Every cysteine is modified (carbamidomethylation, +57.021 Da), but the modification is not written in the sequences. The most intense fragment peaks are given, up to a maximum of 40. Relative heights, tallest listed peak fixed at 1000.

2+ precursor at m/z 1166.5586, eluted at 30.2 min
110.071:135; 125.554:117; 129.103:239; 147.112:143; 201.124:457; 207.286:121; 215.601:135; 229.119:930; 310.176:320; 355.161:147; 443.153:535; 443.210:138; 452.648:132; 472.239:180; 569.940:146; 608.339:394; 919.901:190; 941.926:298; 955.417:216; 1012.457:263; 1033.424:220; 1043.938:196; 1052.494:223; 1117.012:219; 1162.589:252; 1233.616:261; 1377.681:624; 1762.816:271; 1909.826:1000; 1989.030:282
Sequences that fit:
1. VEVSGVSCHGSAPERGDNAIYK (99%)
PTMs: only the fixed ones; Calculated mass: 2331.0914 Da; Mass error: +4.8 ppm; Precursor neutral mass: 2331.103 Da; Order taken from the database: V3-G5, V6-H9, P13-D17
Identified fragments:
* 147.112 = y1
* 310.176 = y2
* 608.339 = y5
* 1162.589 = y10
* 1233.616 = y11
* 1377.681 = y13
* 1052.494 = y20^2
* 1117.012 = y21^2
* 229.119 = b2
* 472.239 = b5
* 955.417 = b9
* 1012.457 = b10
* 919.901 = b18^2
* 1909.826 = b19
* 129.103 = y1-18
* 201.124 = a2
* 110.071 = immonium H

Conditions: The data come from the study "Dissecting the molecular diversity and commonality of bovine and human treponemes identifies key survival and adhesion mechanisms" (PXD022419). Cleavage enzyme: trypsin. Run on Q Exactive.